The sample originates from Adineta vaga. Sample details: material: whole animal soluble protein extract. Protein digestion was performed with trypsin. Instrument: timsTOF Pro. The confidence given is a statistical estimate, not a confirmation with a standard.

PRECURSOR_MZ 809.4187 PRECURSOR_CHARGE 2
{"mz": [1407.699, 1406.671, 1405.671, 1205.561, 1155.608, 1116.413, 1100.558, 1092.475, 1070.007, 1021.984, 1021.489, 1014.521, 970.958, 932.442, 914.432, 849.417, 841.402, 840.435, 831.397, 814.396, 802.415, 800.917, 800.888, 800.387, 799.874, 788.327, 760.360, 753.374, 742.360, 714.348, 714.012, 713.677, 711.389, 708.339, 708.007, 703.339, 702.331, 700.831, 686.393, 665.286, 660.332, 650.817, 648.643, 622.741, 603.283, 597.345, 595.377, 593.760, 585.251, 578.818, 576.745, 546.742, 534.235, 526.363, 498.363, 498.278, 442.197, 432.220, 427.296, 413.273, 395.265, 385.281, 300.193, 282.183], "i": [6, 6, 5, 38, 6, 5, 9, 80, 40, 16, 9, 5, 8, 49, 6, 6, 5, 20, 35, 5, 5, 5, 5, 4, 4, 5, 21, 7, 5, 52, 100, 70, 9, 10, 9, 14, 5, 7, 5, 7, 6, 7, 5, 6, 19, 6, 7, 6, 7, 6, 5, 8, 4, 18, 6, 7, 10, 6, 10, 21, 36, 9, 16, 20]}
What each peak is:
* 282.18 = b3-H2O
* 300.19 = b3
* 385.28 = a4
* 395.27 = b4-H2O
* 413.27 = b4
* 432.22 = y4
* 498.36 = a5
* 526.36 = b5
* 546.74 = y10++
* 603.28 = y11++
* 650.82 = y12-H2O++
* 686.39 = b6
* 703.34 = y13++
* 760.36 = y7
* 831.40 = y8
* 914.43 = y9-H2O
* 932.44 = y9
* 1092.48 = y10
* 1205.56 = y11
* 1405.67 = y13
* 1406.67 = y13 isotope
Suggested sequence: IVSIIC(+57.02)TANDVEAGR (confidence 0.99)
Modifications: carbamidomethylation on C6 | Monoisotopic mass: 1616.8192 Da | Error: +2.2 ppm | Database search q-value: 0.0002 | Order taken from the database: I1-V2, N9-V11, E12-R15